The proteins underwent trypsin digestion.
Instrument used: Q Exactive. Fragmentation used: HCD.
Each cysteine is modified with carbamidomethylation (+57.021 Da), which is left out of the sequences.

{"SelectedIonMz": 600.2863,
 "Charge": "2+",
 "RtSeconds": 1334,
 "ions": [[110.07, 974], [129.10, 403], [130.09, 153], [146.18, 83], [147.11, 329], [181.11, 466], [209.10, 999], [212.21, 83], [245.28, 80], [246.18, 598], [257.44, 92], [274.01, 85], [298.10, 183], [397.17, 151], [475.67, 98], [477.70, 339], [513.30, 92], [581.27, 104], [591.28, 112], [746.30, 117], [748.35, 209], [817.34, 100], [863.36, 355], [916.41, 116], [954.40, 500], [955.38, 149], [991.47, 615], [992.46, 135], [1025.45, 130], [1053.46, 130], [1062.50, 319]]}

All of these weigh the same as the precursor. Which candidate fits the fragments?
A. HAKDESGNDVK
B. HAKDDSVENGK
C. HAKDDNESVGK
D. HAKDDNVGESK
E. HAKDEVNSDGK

A; HAKDESGNDVK.

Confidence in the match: very strong, 99%
Interpreted peaks: 110.07 imm. H | 129.10 y1-H2O | 130.09 y1-NH3 | 147.11 y1 | 181.11 a2 | 209.10 b2 | 246.18 y2 | 477.70 b9^2+ | 581.27 b5 | 591.28 p-H2O^2+ | 748.35 y7 | 863.36 y8 | 954.40 b9 | 991.47 y9 | 1053.46 b10 | 1062.50 y10